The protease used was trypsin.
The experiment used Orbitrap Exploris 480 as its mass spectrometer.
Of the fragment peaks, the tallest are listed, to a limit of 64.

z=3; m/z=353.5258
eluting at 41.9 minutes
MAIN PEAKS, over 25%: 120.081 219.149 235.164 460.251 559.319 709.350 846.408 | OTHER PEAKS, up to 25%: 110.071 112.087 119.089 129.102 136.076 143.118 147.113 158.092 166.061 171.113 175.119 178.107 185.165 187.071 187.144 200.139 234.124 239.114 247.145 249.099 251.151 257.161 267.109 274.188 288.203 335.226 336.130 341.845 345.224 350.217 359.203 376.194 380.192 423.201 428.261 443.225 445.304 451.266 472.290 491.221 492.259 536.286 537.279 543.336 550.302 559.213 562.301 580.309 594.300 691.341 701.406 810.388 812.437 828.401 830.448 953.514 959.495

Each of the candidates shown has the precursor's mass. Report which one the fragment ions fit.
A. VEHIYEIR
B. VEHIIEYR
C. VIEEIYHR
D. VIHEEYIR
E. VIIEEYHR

D, VIHEEYIR. Match counts for b and y ions: 5 for A, 4 for B, 3 for C, 8 for D and 3 for E.

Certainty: 0.99
Peak identities: immonium H = 110.071 | immonium R-NH3 = 112.087 | immonium Y = 136.076 | y1-NH3 = 158.092 | y1 = 175.119 | a2 = 185.165 | y2 = 288.203 | b3 = 350.217 | internal IHE = 380.192 | y3 = 451.266 | internal HEEY = 559.213 | y4-H2O = 562.301 | y4 = 580.309 | y5-H2O = 691.341 | y5 = 709.350 | y6-H2O = 828.401 | y6 = 846.408 | y7 = 959.495